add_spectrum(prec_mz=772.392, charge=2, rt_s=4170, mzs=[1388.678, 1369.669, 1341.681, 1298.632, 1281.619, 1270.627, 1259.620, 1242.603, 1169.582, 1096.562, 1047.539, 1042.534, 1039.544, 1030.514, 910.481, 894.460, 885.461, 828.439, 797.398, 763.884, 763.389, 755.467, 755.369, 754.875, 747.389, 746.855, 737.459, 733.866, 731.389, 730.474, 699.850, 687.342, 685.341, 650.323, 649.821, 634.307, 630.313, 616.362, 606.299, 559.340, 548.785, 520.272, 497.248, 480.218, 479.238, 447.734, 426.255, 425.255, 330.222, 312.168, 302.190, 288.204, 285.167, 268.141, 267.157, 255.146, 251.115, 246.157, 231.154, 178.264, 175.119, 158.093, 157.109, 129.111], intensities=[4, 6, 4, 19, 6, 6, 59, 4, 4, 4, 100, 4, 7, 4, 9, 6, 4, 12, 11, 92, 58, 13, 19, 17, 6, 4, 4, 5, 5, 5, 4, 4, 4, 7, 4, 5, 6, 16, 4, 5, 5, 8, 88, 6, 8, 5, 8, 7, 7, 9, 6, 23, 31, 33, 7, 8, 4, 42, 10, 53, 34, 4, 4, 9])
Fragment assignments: 175.12 -> y1+, 246.16 -> y2+, 650.32 -> y5+, 797.40 -> y6+, 910.48 -> y7+, 1047.54 -> y8+, 1259.62 -> y10+, 630.31 -> y10++, 285.17 -> b2+, 497.25 -> b4+, 634.31 -> b5+, 747.39 -> b6+, 894.46 -> b7+, 447.73 -> b7++, 1169.58 -> b9+, 1298.63 -> b10+, 649.82 -> b10++, 1369.67 -> b11+, 685.34 -> b11++, 157.11 -> y1-H2O+, 158.09 -> y1-NH3+, 1030.51 -> y8-NH3+, 1242.60 -> y10-NH3+, 699.85 -> y11-NH3++, 267.16 -> b2-H2O+, 268.14 -> b2-NH3+, 479.24 -> b4-H2O+, 480.22 -> b4-NH3+, 1341.68 -> a11+, 763.39 -> parent-H2O++, 763.88 -> parent-NH3++
Suggested sequence: QRPDHLFFQEAR
Confidence: confident
Mods: none | Calculated mass: 1542.7692 Da | Bond coverage: 8 of 11 | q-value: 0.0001 | Source protein: Probable oxidoreductase protein (RHE_CH01593, Q2K9U1) | Species: Rhizobium etli | Residues the ladder does not order: Q1-R2, P3-D4, F8-Q9

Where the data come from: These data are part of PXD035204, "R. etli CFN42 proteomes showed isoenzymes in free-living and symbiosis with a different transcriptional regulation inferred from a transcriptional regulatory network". Sample species: Rhizobium etli CFN 42. Sample details: strain: CFN42; material: free-living cells; setting: free-living culture; time: 6 h growth; medium: minimal medium with ammonium chloride and succinate. Protease: trypsin. Spectra were recorded on LTQ using HCD fragmentation.